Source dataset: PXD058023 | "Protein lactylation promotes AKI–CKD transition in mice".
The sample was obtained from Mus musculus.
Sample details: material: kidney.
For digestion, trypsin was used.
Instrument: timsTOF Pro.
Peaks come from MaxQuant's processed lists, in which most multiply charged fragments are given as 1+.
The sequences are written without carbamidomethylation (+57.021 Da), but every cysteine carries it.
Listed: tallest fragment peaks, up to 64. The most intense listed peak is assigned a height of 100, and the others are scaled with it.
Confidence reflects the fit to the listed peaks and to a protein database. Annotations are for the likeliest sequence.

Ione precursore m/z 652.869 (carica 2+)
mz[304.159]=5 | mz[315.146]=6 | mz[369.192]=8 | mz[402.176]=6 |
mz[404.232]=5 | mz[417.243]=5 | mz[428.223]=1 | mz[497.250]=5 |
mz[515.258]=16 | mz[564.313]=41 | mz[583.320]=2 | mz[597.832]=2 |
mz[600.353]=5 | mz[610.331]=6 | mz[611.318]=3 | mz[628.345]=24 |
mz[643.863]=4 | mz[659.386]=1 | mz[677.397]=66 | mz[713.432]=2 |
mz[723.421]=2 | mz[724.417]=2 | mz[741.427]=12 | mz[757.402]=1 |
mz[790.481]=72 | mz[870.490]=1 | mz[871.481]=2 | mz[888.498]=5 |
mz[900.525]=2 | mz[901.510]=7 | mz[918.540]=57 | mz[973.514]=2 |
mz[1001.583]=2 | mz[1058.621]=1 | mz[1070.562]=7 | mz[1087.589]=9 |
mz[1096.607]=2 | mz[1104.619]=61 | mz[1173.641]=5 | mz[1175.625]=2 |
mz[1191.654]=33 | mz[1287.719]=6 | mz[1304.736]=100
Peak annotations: {"y2+": 304.159, "y3+": 417.243, "y4+": 564.313, "y5+": 677.397, "y6+": 790.481, "y7+": 918.540, "y8+": 1104.619, "y9+": 1191.654, "b4+": 515.258, "b5+": 628.345, "b6+": 741.427, "b7+": 888.498, "b8+": 1001.583, "y5-H2O+": 659.386, "y7-H2O+": 900.525, "y7-NH3+": 901.510, "y8-NH3+": 1087.589, "y9-H2O+": 1173.641, "b3-H2O+": 369.192, "b4-H2O+": 497.250, "b5-H2O+": 610.331, "b5-NH3+": 611.318, "b6-H2O+": 723.421, "b7-H2O+": 870.490, "a5+": 600.353, "a6+": 713.432, "parent-H2O++": 643.863, "parent+": 1304.736, "internal WQ": 315.146, "internal SWQ": 402.176}
Candidate: ISWQLLFLER, probability 0.99
PTMs: none
Molecular formula: C63H97N15O15
Calculated mass: 1303.7289 Da
Bond coverage: 8 of 9
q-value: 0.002
From protein: F-box only protein 50 (Nccrp1, G3X9C2)
Protein positions: 81-90
Protein's organism: Mus musculus
Observed mass: 1303.723 Da
Residues whose order the peaks leave open: E9-R10